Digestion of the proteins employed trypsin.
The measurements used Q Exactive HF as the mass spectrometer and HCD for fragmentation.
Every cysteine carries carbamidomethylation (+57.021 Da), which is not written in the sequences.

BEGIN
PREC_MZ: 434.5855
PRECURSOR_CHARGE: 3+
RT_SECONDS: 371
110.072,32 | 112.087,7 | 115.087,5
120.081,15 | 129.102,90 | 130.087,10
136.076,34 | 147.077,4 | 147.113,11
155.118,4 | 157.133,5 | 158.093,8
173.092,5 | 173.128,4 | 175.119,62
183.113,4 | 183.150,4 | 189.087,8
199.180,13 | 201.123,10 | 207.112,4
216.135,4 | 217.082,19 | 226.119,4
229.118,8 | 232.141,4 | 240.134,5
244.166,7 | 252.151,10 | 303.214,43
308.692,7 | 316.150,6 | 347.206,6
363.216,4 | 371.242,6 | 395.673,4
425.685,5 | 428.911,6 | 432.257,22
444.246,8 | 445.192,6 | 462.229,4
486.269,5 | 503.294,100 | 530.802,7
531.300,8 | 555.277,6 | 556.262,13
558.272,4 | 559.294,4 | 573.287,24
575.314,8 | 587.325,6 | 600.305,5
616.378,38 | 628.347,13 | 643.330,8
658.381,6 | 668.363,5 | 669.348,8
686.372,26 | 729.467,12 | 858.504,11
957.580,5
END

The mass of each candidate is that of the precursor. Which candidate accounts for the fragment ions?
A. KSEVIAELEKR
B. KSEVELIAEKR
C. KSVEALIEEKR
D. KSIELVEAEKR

B, which is KSEVELIAEKR.

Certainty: very strong
Peaks accounted for:
  175.119 y1
  303.214 y2
  432.257 y3
  503.294 y4
  252.151 y4++
  616.378 y5
  308.692 y5++
  729.467 y6
  858.504 y7
  957.580 y8
  587.325 y10++
  216.135 b2
  173.092 b3++
  444.246 b4
  573.287 b5
  686.372 b6
  158.093 y1-NH3
  486.269 y4-NH3
  555.277 b5-H2O
  556.262 b5-NH3
  668.363 b6-H2O
  669.348 b6-NH3
  658.381 a6
  428.911 precursor-NH3+++
  189.087 internal SE-CO
  201.123 internal EV-CO
  217.082 internal SE
  229.118 internal EV
  316.150 internal SEV
  445.192 internal SEVE
  112.087 immonium R-NH3